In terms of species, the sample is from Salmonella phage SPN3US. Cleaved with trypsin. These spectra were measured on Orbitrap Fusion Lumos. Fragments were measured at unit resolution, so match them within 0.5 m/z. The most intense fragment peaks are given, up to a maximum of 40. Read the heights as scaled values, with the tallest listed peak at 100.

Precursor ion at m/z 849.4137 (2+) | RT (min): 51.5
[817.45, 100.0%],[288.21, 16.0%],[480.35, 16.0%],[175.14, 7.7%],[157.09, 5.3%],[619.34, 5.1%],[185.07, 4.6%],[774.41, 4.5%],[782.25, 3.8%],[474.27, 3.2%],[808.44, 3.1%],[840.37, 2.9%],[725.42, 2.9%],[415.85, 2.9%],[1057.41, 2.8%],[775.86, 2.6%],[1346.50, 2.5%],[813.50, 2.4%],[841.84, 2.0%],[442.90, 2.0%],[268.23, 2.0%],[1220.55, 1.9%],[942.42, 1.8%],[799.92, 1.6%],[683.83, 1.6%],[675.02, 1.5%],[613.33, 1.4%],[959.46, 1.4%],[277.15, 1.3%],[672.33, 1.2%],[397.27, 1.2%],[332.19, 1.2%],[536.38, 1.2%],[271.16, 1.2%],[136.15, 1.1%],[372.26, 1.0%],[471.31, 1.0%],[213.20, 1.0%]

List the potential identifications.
{"ALM(+15.99)EYDESLRGELR": "high, 99%"}

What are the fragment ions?
y(1) 175.14
b(2) 185.07
y(2) 288.21
y(7)++ 415.85
y(4) 474.27
y(8)++ 480.35
y(10)++ 619.34
y(6)-H2O 725.42
y(7)-NH3 813.50
y(9)-NH3 1057.41

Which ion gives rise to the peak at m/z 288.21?
The signal at m/z 288.21 corresponds to y(2), namely the last 2 residues (LR), charge 1+.

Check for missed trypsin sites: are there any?
1, namely after R10.

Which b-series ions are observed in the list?
b2.

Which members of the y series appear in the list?
y1, y2, y4, y7, y8 and y10.